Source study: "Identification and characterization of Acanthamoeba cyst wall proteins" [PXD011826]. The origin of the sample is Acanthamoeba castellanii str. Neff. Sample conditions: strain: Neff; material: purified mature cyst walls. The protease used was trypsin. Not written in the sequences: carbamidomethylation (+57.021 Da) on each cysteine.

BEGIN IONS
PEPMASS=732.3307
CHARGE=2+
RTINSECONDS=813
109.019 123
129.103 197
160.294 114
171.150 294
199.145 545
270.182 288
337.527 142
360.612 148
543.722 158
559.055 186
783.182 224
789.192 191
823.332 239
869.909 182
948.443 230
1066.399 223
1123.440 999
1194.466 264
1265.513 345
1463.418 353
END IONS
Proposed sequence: VVAAGNENTDACSR
Confidence: strong
Close rivals: none in contention
Modifications: only the fixed ones; Precursor mass error: -0.1 ppm; Explained intensity: 55%; Bond coverage: 4 of 13; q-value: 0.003; Order taken from the database: G5-E7, N8-R14
Ion assignments:
823.33: y7
1123.44: y10
1194.47: y11
1265.51: y12
199.15: b2
270.18: b3
171.15: a2